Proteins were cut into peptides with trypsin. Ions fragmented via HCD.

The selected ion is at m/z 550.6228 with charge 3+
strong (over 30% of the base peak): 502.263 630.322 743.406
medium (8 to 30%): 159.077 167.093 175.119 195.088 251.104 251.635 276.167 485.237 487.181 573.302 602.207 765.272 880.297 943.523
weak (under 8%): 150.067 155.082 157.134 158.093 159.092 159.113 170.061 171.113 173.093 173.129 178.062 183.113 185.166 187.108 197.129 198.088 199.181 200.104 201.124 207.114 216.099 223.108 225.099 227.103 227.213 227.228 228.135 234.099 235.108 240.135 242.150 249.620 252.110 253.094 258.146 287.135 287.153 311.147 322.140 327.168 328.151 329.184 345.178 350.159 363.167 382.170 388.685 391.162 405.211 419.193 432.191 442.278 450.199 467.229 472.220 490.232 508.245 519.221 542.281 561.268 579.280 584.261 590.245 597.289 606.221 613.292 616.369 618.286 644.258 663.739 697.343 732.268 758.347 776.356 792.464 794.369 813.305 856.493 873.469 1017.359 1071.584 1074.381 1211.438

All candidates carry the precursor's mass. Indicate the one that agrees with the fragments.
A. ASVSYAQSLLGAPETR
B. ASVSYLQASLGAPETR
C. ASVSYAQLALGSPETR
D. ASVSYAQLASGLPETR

Selected: A, ASVSYAQSLLGAPETR.

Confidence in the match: confident, 99%
Fragment annotation:
- 158.09: y1-NH3
- 159.08: b2
- 159.11: int SV-CO
- 171.11: int LG
- 173.13: int SL-CO
- 175.12: y1
- 183.11: int SL-H2O
- 187.11: int SV
- 198.09: int QS-H2O
- 200.10: int AQ
- 201.12: int SL
- 207.11: int YA-CO
- 216.10: int QS
- 223.11: int SY-CO
- 227.10: int PE
- 235.11: int YA
- 240.14: b3-H2O
- 242.15: int LGA
- 251.10: int SY
- 251.64: y4++
- 258.15: b3
- 276.17: y2
- 287.14: int AQS
- 287.15: y5++
- 322.14: int SYA
- 327.17: b4-H2O
- 328.15: int PET
- 329.18: int QSL
- 345.18: b4
- 363.17: int YAQ
- 405.21: y3
- 450.20: int SYAQ
- 485.24: y4-NH3
- 490.23: b5-H2O
- 502.26: y4
- 508.25: b5
- 561.27: b6-H2O
- 573.30: y5
- 579.28: b6
- 613.29: y6-NH3
- 630.32: y6
- 743.41: y7
- 776.36: b8-H2O
- 794.37: b8
- 856.49: y8
- 943.52: y9
- 1071.58: y10